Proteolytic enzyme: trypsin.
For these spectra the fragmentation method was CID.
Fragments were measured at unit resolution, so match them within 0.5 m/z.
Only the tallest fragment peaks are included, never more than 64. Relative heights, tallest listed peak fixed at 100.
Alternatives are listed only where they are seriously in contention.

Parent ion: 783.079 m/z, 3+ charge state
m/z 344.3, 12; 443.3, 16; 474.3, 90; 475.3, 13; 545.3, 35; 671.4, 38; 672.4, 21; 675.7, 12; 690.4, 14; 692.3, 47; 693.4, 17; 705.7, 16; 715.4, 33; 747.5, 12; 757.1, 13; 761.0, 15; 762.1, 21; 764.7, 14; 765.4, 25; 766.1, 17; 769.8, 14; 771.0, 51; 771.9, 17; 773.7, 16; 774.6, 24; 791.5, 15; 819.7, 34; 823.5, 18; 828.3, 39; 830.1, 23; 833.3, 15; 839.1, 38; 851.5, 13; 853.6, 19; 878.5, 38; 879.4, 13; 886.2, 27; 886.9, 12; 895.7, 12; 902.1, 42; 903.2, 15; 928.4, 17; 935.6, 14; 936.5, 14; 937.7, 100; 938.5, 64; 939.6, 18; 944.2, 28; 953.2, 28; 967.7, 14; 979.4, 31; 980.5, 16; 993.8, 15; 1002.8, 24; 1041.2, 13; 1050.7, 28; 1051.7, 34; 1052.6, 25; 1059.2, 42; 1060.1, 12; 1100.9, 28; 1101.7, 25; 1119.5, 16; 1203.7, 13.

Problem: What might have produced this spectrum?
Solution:
1. MVLVDLPGIISTETSVM[Oxidation]APETK (0.99)

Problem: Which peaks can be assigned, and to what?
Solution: 474.3 (y4), 545.3 (y5), 692.3 (y6), 791.5 (y7), 878.5 (y8), 979.4 (y9), 705.7 (y13++), 762.1 (y14++), 839.1 (y16++), 895.7 (y17++), 953.2 (y18++), 1002.8 (y19++), 1059.2 (y20++), 344.3 (b3), 443.3 (b4), 671.4 (b6), 1051.7 (b10), 828.3 (b16++), 902.1 (b17++), 937.7 (b18++), 819.7 (b16-H2O++), 475.3 (y4 isotope), 672.4 (b6 isotope), 693.4 (y6 isotope), 879.4 (y8 isotope), 980.5 (y9 isotope), 1052.6 (b10 isotope)

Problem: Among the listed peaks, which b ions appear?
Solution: b3, b4, b6, b10, b16, b17 and b18.

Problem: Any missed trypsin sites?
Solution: Missed sites: 0.

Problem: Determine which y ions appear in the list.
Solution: y4, y5, y6, y7, y8, y9, y13, y14, y16, y17, y18, y19 and y20.

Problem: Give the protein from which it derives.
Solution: Dynamin-like GTPase OPA1, mitochondrial (CGI_10012557, K1QAA1), residues 426 to 447; number of other genes with the same peptide: 2.